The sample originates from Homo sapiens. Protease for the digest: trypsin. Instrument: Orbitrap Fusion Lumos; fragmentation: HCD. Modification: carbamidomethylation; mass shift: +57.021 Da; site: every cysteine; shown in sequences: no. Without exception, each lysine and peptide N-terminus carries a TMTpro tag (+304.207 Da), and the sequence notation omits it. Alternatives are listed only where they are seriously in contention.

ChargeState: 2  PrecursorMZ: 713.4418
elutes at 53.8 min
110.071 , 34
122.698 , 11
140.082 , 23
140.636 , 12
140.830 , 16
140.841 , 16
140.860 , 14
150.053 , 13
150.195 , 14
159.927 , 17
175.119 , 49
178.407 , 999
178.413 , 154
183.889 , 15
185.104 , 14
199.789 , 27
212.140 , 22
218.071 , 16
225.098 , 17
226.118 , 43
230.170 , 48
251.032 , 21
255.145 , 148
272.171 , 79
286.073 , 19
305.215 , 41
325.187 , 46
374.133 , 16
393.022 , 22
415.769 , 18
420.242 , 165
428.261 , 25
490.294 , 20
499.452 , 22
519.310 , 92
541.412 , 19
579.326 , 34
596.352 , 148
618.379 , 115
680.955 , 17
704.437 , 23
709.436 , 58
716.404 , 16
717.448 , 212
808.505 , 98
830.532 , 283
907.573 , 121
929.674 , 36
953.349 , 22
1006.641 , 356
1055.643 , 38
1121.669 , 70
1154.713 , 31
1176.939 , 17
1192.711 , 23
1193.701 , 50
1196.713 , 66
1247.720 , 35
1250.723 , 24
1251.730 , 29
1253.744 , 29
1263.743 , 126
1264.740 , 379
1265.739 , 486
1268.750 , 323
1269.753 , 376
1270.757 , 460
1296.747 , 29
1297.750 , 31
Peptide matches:
* DVVVIPAGVPR - almost certain, 99%
Mods: only the fixed ones; Calculated monoisotopic mass: 1424.8676 Da; Explained intensity: 34%; Bond coverage: 9 of 10; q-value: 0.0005; Protein: Malate dehydrogenase, mitochondrial (MDH2, P40926); Residues: 94-104; Neutral mass: 1424.869 Da; Cleavage: one end was not made by the enzyme
Explained peaks:
175.119,y1
272.171,y2
428.261,y4
596.352,y6
709.436,y7
808.505,y8
907.573,y9
1006.641,y10
420.242,b1
519.310,b2
618.379,b3
717.448,b4
830.532,b5
1055.643,b8
1154.713,b9
255.145,y2-NH3
579.326,y6-NH3
704.437,p-H2O 2+
226.118,internal PAG
325.187,internal PAGV
305.215,tag ion